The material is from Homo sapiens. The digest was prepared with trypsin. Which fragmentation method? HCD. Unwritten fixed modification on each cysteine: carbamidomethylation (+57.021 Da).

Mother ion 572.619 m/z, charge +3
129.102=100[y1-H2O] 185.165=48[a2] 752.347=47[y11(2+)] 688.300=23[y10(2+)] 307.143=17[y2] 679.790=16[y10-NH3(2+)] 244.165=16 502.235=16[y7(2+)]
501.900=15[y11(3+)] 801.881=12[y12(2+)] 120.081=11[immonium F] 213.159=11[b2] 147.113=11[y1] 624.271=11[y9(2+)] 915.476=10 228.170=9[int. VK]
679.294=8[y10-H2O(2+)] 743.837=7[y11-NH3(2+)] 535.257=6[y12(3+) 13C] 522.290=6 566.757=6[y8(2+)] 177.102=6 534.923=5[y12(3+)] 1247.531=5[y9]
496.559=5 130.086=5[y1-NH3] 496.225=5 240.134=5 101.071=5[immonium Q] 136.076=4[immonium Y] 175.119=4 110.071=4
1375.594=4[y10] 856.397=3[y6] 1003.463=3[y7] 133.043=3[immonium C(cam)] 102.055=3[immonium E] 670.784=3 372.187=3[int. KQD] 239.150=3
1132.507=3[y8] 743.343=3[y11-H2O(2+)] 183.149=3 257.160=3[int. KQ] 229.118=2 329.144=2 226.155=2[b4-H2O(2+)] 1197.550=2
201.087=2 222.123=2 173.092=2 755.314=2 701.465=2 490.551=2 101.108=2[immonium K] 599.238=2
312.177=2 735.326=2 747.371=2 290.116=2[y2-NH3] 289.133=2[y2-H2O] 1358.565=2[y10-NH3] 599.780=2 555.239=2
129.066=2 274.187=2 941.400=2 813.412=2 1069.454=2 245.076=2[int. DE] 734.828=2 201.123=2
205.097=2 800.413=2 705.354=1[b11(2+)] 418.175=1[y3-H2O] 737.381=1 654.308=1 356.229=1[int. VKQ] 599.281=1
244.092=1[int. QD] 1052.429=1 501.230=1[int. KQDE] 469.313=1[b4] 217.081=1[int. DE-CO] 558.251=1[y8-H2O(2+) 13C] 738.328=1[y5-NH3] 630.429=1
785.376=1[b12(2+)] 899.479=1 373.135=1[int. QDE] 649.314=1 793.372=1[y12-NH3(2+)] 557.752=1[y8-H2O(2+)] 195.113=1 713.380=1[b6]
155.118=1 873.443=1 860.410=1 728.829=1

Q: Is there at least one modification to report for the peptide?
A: No.

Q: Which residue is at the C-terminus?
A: K, lysine.

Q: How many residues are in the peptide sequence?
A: Residue count: 13.

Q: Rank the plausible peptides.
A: IVKQDEFTRYECK
Certainty: 99%